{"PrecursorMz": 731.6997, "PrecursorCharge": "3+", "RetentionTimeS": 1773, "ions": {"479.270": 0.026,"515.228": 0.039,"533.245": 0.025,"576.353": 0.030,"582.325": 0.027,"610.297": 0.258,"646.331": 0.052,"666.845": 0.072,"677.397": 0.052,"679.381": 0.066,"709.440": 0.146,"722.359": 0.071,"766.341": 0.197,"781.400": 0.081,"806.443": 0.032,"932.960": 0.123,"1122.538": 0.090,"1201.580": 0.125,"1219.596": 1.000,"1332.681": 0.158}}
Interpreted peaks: 576.353: y(5), 677.397: y(6), 806.443: y(7), 1122.538: y(10), 1219.596: y(11), 610.297: y(11)^2+, 1332.681: y(12), 666.845: y(12)^2+, 781.400: y(14)^2+, 932.960: y(17)^2+, 533.245: b(6), 1201.580: y(11)-H2O, 722.359: y(13)-NH3^2+, 515.228: b(6)-H2O
Likeliest peptide: GSALGM[+15.9949]VTQLPSNDETSVSKR
Match probability: 90%
Could also be: none close
PTMs: oxidation on M6; Chemical formula: C89H153N27O35S; Monoisotopic mass: 2192.0743 Da; Error: +1.3 ppm; Explained intensity: 81%; Bonds covered: 9 of 20; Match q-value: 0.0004; Observed mass: 2192.077 Da; Order taken from the database: G1-L4, G5-M6, T8-Q9, S12-D14, S17-R21

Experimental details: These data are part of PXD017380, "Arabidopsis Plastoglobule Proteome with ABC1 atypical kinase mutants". The sample was taken from Arabidopsis thaliana. Sample details: strain: Col-0; time: 2.5 weeks growth; medium: soil, 16 hour photoperiod. The protease here was trypsin. Spectra from Q Exactive.